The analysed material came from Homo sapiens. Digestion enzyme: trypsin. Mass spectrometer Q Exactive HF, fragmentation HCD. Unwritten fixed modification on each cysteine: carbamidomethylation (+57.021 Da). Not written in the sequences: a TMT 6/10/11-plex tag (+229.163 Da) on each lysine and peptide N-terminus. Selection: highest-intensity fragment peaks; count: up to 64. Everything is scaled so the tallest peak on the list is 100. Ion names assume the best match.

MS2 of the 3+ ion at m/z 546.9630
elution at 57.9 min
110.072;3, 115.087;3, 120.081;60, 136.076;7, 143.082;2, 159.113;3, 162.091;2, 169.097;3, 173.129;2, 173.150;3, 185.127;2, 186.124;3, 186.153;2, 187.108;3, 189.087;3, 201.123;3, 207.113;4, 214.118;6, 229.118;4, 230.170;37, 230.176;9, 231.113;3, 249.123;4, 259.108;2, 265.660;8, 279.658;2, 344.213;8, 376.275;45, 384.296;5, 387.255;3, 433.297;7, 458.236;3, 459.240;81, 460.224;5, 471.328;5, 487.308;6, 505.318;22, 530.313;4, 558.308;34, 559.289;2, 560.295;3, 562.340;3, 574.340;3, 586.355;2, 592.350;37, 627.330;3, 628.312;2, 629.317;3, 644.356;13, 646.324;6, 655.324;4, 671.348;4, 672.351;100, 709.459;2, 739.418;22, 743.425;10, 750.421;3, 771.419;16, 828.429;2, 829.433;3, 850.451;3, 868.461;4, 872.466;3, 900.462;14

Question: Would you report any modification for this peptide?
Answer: No, none.

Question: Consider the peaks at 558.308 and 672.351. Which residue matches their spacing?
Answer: The gap comes to 114.043. The residue that fits is asparagine (N), residue mass 114.043.

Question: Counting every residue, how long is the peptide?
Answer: It contains 10 residues.

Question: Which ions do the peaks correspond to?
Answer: 376.275 = y1 | 505.318 = y2 | 592.350 = y3 | 739.418 = y4 | 868.461 = y5 | 344.213 = b1 | 459.240 = b2 | 558.308 = b3 | 672.351 = b4 | 771.419 = b5 | 900.462 = b6 | 487.308 = y2-H2O | 574.340 = y3-H2O | 850.451 = y5-H2O | 655.324 = b4-NH3 | 530.313 = a3 | 644.356 = a4 | 743.425 = a5 | 872.466 = a6 | 186.124 = internal VN-CO | 201.123 = internal VE-CO | 214.118 = internal VN | 229.118 = internal VE | 120.081 = immonium F | 230.170 = tag ion

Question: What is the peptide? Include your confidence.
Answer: NDVNVEFSEK
Estimated confidence: 99%

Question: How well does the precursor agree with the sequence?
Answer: Taking 546.9628 as the calculated m/z, the error equals +0.3 ppm.

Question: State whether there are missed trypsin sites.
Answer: No missed sites.

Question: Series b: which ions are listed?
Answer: b1, b2, b3, b4, b5 and b6.

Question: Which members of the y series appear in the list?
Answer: y1, y2, y3, y4 and y5.